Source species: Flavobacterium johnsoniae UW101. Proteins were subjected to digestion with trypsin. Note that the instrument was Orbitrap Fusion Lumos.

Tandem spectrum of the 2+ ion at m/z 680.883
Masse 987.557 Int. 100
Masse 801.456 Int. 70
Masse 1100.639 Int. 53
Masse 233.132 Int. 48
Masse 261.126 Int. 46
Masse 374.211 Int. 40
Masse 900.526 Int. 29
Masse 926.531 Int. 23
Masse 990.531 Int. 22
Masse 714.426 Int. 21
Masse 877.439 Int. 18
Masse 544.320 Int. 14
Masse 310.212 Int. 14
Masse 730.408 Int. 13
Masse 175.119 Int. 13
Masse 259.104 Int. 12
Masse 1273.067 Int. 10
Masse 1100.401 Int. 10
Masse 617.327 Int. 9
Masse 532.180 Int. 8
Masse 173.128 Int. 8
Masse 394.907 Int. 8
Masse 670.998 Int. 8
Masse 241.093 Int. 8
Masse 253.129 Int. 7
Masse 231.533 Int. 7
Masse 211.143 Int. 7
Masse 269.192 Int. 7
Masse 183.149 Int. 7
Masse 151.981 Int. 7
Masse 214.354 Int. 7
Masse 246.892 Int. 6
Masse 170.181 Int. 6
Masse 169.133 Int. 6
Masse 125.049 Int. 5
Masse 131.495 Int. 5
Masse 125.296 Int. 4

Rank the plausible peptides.
M(ox)LLSVSGIGAGIAR (0.99)

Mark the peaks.
175.119 (y1); 544.320 (y6); 714.426 (y8); 801.456 (y9); 900.526 (y10); 987.557 (y11); 1100.639 (y12); 261.126 (b2); 374.211 (b3); 310.212 (b3-CH4SO); 233.132 (a2)

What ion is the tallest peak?
The ion y11 accounts for m/z 987.557: the last 11 residues (SVSGIGAGIAR), charge 1+.

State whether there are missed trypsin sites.
No missed sites.